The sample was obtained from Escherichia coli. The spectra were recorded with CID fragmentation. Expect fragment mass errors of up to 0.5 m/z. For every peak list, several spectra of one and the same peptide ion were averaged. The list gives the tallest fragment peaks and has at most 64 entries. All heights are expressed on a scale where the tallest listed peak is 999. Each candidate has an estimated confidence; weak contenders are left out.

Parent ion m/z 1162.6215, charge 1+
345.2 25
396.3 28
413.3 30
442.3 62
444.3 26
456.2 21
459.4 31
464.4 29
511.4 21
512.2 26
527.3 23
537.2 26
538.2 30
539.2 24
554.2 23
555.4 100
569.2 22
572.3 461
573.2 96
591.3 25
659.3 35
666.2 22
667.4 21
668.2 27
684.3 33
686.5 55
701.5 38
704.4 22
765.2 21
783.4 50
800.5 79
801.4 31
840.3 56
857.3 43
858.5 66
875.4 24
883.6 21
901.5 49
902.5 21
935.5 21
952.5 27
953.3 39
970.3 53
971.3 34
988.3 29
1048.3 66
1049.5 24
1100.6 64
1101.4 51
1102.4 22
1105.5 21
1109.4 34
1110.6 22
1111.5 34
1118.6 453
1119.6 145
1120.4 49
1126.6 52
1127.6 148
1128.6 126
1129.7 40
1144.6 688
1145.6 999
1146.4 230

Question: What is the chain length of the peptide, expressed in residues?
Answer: The peptide has 11 residues.

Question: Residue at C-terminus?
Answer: Arginine, i.e. R.

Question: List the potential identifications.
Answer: GGFTVELNGIR (99%)

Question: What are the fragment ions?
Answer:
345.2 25 ?
396.3 28 ?
413.3 30 ?
442.3 62 ?
444.3 26 ?
456.2 21 ?
459.4 31 ?
464.4 29 ?
511.4 21 ?
512.2 26 ?
527.3 23 ?
537.2 26 ?
538.2 30 ?
539.2 24 ?
554.2 23 ?
555.4 100 y5-NH3
569.2 22 ?
572.3 461 y5
573.2 96 ?
591.3 25 ?
659.3 35 ?
666.2 22 ?
667.4 21 ?
668.2 27 ?
684.3 33 ?
686.5 55 ?
701.5 38 ?
704.4 22 ?
765.2 21 ?
783.4 50 ?
800.5 79 ?
801.4 31 ?
840.3 56 ?
857.3 43 ?
858.5 66 ?
875.4 24 ?
883.6 21 ?
901.5 49 ?
902.5 21 ?
935.5 21 ?
952.5 27 ?
953.3 39 ?
970.3 53 ?
971.3 34 ?
988.3 29 ?
1048.3 66 ?
1049.5 24 ?
1100.6 64 ?
1101.4 51 ?
1102.4 22 ?
1105.5 21 ?
1109.4 34 ?
1110.6 22 ?
1111.5 34 ?
1118.6 453 ?
1119.6 145 ?
1120.4 49 ?
1126.6 52 ?
1127.6 148 ?
1128.6 126 ?
1129.7 40 ?
1144.6 688 parent-H2O
1145.6 999 parent-NH3
1146.4 230 ?

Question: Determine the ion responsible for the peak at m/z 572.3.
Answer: The identity of the m/z 572.3 peak is y5: the last 5 residues (LNGIR), charge 1+.